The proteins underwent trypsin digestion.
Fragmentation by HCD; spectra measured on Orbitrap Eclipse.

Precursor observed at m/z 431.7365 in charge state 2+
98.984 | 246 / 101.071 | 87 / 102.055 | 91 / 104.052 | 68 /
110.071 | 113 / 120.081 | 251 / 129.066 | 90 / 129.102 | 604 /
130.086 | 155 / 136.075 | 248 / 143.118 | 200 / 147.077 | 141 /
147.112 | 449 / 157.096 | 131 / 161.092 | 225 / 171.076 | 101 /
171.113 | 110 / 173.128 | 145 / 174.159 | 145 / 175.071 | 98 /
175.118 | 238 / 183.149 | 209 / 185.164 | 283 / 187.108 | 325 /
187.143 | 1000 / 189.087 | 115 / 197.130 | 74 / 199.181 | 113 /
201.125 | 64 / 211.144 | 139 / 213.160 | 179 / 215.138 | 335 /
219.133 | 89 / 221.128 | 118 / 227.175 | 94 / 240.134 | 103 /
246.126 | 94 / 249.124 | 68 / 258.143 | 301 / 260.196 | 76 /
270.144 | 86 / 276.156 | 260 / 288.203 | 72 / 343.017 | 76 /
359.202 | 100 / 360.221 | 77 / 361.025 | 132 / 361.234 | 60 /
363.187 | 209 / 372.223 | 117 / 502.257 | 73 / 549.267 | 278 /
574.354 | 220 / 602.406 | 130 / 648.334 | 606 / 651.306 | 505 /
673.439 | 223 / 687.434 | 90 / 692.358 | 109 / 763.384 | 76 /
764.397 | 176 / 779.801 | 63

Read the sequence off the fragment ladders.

Precursor m/z 431.7365, charge 2+, neutral mass 861.458 Da.

y-ion ladder, read starting at the C-terminus, from H2O plus a proton (19.018):
y1 147.112: +128.094 = K
y2 276.156: +129.044 = E
y3 363.187: +87.031 = S
y4 549.267: +186.080 = W
y5 648.334: +99.067 = V
Going from the last y ion to the whole peptide (MH+): 214.13 = a gap consistent with L/I + T

Reading, N- to C-terminus: {214.13}VWSEK (unresolved stretches are given as masses).

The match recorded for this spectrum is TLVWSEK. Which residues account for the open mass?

214.13: TL, 214.132 by calculation
Peptide mass: 861.460 Da (calculated).

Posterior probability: 99%
Ion assignments:
y(1)	147.112
y(2)	276.156
y(3)	363.187
y(4)	549.267
y(5)	648.334
b(2)	215.138
y(1)-H2O	129.102
y(1)-NH3	130.086
y(2)-H2O	258.143
b(2)-H2O	197.130
a(2)	187.143
imm. E	102.055